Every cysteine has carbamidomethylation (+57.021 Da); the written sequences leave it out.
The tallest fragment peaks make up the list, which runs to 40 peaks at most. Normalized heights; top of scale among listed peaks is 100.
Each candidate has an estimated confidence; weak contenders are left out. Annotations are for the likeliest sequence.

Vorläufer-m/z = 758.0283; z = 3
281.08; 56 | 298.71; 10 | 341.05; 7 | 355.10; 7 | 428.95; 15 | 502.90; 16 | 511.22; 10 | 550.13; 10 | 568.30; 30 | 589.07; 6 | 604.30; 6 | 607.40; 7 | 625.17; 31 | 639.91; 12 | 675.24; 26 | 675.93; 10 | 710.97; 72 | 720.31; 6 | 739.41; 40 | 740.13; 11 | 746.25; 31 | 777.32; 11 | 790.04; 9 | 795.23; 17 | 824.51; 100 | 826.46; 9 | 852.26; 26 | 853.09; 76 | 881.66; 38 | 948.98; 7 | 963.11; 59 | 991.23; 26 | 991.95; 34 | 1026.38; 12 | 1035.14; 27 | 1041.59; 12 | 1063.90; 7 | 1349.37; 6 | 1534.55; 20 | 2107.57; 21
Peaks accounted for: b21++ at 824.51, b22++ at 853.09, b18++ at 710.97, b24++ at 963.11, b19++ at 739.41, b23++ at 881.66, b25++ at 991.95, y7+ at 625.17, y6+ at 568.30, b26++ at 1035.14, b17++ at 675.24, y10+ at 852.26, b20+ at 1534.55, y9+ at 795.23, b16++ at 639.91, b26-H2O++ or b26-NH3++ at 1026.38, y9-H2O+ at 777.32, y5+ at 511.22, y6-H2O+ at 550.13, b27++ at 1063.90, y8-H2O+ at 720.31, b15++ at 604.30, b17+ at 1349.37
Call: GPGQQGQGGLGGAAAAAAGGLGGYGSGQ (0.90)
Modifications: none
Cleavages seen: 13 of 27
Cleavage: one end was not made by the enzyme
Residues whose order the peaks leave open: G1-A15

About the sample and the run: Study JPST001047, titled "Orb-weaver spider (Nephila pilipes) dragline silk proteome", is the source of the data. The biological source of the sample is Nephila pilipes. Experimental condition: material: dragline silk. Protease: trypsin. The measurements were made on LTQ Orbitrap. Expect fragment mass errors of up to 0.5 m/z.